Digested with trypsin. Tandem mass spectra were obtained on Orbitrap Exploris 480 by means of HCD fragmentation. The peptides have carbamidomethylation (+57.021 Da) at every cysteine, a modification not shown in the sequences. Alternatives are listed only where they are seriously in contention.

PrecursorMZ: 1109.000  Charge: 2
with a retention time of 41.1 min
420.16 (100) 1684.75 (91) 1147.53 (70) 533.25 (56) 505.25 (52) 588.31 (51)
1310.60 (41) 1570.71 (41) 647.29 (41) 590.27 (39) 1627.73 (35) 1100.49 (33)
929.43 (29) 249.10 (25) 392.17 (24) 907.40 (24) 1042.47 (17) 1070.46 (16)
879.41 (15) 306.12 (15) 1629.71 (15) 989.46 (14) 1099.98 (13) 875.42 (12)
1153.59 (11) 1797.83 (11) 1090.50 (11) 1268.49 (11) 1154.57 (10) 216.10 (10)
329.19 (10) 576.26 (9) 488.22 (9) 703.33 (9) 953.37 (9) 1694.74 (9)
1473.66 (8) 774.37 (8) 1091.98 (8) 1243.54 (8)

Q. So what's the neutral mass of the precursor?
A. Neutral mass = 2 × (m/z − 1.00728) = 2215.985 Da.

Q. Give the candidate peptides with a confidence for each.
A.
- [Gln->pyro-Glu]-QHGNIGGPYYGTNTADTGTGPR (99%)

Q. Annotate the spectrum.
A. 329.19 y3, 588.31 y6, 703.33 y7, 774.37 y8, 875.42 y9, 989.46 y10, 1090.50 y11, 1147.53 y12, 1310.60 y13, 1473.66 y14, 1570.71 y15, 1627.73 y16, 1684.75 y17, 1797.83 y18, 249.10 b2, 306.12 b3, 420.16 b4, 533.25 b5, 590.27 b6, 647.29 b7, 907.40 b9, 1070.46 b10, 392.17 a4, 505.25 a5, 879.41 a9, 1042.47 a10, 1100.49 precursor-NH3^2, 216.10 internal TN